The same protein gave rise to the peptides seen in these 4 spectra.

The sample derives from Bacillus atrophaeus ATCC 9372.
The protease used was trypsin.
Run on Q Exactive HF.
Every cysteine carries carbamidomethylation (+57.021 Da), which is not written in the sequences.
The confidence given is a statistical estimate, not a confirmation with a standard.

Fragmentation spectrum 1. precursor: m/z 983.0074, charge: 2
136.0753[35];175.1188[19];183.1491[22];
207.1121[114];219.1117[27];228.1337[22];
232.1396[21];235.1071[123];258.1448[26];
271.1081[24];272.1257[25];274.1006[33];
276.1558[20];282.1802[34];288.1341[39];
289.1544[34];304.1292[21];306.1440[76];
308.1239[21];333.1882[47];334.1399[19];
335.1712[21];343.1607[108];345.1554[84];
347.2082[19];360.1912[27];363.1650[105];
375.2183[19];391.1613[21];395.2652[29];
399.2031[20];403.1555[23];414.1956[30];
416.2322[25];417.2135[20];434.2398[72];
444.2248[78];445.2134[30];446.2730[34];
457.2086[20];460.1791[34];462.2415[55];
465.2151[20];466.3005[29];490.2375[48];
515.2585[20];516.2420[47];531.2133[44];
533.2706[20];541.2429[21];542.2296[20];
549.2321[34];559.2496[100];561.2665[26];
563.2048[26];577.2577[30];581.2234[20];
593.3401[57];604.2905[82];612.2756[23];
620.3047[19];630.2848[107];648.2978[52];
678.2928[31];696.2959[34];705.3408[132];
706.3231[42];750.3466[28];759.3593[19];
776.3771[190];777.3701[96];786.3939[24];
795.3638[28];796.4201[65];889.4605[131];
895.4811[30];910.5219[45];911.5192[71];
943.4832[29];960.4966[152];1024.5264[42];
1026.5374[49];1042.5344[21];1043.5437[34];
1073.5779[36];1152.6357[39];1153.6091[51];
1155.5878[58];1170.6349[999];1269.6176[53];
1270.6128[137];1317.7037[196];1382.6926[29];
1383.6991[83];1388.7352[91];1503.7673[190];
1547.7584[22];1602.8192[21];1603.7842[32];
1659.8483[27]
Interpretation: SFAGVDAFPIALATNDVEK
Assignment confidence: 90%
Could also be: none in contention
Interpreted peaks: 207.1121: a2, 219.1117: int FA, 228.1337: int AGV, 235.1071: b2, 258.1448: y2-H2O, 272.1257: int GVD, 276.1558: y2, 282.1802: int PIA, 288.1341: b3-H2O, 306.1440: b3, 334.1399: int DAF, 335.1712: a4, 343.1607: int AGVD, 345.1554: b4-H2O, 363.1650: b4, 375.2183: y3, 395.2652: int PIAL, 444.2248: b5-H2O, 466.3005: int PIALA, 559.2496: b6-H2O, 577.2577: b6, 604.2905: y5, 620.3047: a7, 630.2848: b7-H2O, 648.2978: b7, 705.3408: y6, 759.3593: y7-NH3, 776.3771: y7, 795.3638: b8, 889.4605: y8, 960.4966: y9, 1073.5779: y10, 1152.6357: y11-H2O, 1153.6091: y11-NH3, 1170.6349: y11, 1317.7037: y12, 1388.7352: y13, 1503.7673: y14, 1602.8192: y15, 1659.8483: y16
Further peaks fit a co-eluting peptide: TGDSGYIDEDGFIFITGR, charge 2, m/z 981.96; its peaks: 175.1188: y1, 232.1396: y2, 274.1006: b3, 333.1882: y3, 446.2730: y4, 593.3401: y5, 1382.6926: y12

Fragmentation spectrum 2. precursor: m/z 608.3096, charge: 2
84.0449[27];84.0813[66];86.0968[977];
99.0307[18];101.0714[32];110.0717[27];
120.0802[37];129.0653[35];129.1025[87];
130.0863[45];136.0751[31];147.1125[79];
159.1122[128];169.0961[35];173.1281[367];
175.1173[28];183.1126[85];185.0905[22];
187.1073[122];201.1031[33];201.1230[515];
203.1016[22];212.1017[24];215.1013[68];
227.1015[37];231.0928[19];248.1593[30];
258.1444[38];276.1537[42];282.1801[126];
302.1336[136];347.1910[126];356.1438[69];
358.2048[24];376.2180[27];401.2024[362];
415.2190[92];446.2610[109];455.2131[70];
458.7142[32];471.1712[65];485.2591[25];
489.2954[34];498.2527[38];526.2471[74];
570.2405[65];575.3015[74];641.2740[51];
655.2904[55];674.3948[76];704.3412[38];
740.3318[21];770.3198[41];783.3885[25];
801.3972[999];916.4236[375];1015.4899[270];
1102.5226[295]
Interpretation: ISVDPEEVAEK
Assignment confidence: 99%
Could also be: none in contention
Interpreted peaks: 84.0449: imm. E-H2O, 84.0813: imm. K-NH3, 86.0968: imm. L/I, 129.1025: y1-H2O, 130.0863: y1-NH3, 147.1125: y1, 159.1122: int SV-CO, 169.0961: int SV-H2O, 173.1281: a2, 183.1126: b2-H2O, 187.1073: int SV, 201.1230: b2, 215.1013: int VD, 227.1015: int PE, 258.1444: y2-H2O, 276.1537: y2, 282.1801: b3-H2O, 302.1336: int SVD, 347.1910: y3, 356.1438: int PEE, 401.2024: y7^2+, 415.2190: b4, 446.2610: y4, 455.2131: int PEEV, 458.7142: y8^2+, 471.1712: int DPEE, 526.2471: int PEEVA, 575.3015: y5, 655.2904: int PEEVAE, 704.3412: y6, 783.3885: y7-H2O, 801.3972: y7, 916.4236: y8, 1015.4899: y9, 1102.5226: y10

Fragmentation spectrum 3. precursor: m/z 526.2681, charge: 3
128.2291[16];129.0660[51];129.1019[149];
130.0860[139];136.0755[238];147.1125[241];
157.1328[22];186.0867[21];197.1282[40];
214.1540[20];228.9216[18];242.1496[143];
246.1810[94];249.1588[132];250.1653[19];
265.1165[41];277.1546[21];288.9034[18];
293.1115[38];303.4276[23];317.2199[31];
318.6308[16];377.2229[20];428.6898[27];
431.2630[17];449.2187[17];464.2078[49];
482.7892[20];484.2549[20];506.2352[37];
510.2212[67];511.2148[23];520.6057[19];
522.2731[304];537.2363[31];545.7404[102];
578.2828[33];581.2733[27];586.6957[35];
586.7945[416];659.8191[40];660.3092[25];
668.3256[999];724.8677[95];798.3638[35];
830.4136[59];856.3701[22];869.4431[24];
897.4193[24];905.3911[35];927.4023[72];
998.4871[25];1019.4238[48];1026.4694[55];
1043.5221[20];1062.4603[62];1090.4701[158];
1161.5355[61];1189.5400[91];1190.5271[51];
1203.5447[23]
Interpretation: GAIYEGRPNGMNAVK
Assignment confidence: 99%
Could also be: none in contention
Interpreted peaks: 129.0660: b2, 129.1019: y1-H2O, 130.0860: y1-NH3, 136.0755: imm. Y, 147.1125: y1, 186.0867: int NA, 214.1540: a3, 242.1496: b3, 246.1810: y2, 249.1588: int IY-CO, 265.1165: int YE-CO, 277.1546: int IY, 293.1115: int YE, 317.2199: y3, 431.2630: y4, 506.2352: int YEGR, 522.2731: y10^2+, 578.2828: y11-NH3^2+, 586.7945: y11^2+, 659.8191: y12-NH3^2+, 668.3256: y12^2+, 724.8677: y13^2+, 830.4136: y8

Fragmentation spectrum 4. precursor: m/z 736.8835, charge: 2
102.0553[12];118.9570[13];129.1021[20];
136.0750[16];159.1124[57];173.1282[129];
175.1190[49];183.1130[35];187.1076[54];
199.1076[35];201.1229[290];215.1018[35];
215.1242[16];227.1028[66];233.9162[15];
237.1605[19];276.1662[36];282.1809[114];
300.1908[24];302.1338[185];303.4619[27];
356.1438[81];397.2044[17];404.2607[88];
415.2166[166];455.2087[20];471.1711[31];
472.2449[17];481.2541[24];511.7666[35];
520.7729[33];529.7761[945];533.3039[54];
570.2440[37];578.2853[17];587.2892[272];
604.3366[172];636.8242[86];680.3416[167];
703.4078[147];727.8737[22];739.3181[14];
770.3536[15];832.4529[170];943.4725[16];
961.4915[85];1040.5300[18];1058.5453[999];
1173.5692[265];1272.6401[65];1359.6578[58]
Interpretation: ISVDPEEVAEKTR
Assignment confidence: 99%
Could also be: none in contention
Interpreted peaks: 102.0553: imm. E, 159.1124: int SV-CO, 173.1282: a2, 175.1190: y1, 183.1130: b2-H2O, 187.1076: int SV, 199.1076: int PE-CO, 201.1229: b2, 215.1018: int VD, 227.1028: int PE, 276.1662: y2, 282.1809: b3-H2O, 300.1908: b3, 302.1338: int SVD, 356.1438: int PEE, 397.2044: b4-H2O, 404.2607: y3, 415.2166: b4, 471.1711: int DPEE, 472.2449: y8-H2O^2+, 481.2541: y8^2+, 520.7729: y9-H2O^2+, 529.7761: y9^2+, 533.3039: y4, 578.2853: y10-H2O^2+, 587.2892: y10^2+, 604.3366: y5, 636.8242: y11^2+, 680.3416: y12^2+, 703.4078: y6, 727.8737: precursor-H2O^2+, 770.3536: b7, 832.4529: y7, 961.4915: y8, 1040.5300: y9-H2O, 1058.5453: y9, 1173.5692: y10, 1272.6401: y11

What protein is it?
NADP-dependent malic enzyme (Conversion of malate into pyruvate) (BATR1942_12395, A0ABN3ZC88).

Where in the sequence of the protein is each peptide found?
SFAGVDAFPIALATNDVEK (97-115), GAIYEGRPNGMNAVK (218-232), ISVDPEEVAEK (391-401), ISVDPEEVAEKTR (391-403).

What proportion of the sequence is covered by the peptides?
11% of the protein: 47 of 410 residues.